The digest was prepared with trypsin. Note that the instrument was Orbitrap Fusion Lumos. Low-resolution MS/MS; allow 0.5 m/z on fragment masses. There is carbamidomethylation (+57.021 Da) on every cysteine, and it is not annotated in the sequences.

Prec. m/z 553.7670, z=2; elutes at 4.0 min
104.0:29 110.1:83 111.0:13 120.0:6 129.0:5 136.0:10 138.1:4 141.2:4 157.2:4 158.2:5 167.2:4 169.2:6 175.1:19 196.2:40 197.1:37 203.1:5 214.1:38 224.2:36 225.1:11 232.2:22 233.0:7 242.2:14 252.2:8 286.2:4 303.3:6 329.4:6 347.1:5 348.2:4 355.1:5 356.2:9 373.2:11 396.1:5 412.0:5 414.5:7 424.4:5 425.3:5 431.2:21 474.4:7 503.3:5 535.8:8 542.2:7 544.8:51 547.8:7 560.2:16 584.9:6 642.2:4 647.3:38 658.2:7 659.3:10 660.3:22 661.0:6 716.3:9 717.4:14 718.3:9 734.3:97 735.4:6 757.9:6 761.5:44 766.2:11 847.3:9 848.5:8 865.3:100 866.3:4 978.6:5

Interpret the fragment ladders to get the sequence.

Precursor (2+) at m/z 553.7670: neutral mass 1105.519 Da.

y series, C-terminal residue first, counted from water plus a proton (19.018):
y1 175.1: +156.1 = R
y2 303.3: +128.2 = K/Q
y3 431.2: +127.9 = K/Q
y4 560.2: +129.0 = E
y5 647.3: +87.1 = S
y6 734.3: +87.0 = S
y7 865.3: +131.0 = M
y8 978.6: +113.3 = L/I
From the last y ion to the intact peptide (MH+): 127.9 = K/Q

b ladder as read from the N-terminus, with a proton (1.007) as the base:
b2 242.2: +241.2 = a gap, perhaps K/Q + L/I
b3 373.2: +131.0 = M

We match the spectrum to QLMSSEQQR, calculated mass 1105.519 Da. Telling L from I or K from Q takes more than these masses.

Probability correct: 99%
Peaks accounted for:
175.1  y1+
303.3  y2+
431.2  y3+
560.2  y4+
647.3  y5+
734.3  y6+
865.3  y7+
978.6  y8+
242.2  b2+
373.2  b3+
286.2  y2-NH3+
542.2  y4-H2O+
716.3  y6-H2O+
847.3  y7-H2O+
224.2  b2-H2O+
355.1  b3-H2O+
356.2  b3-NH3+
658.2  b6-H2O+
659.3  b6-NH3+
214.1  a2+
544.8  prec-H2O++
104.0  imm(M)
735.4  y6+ isotope
866.3  y7+ isotope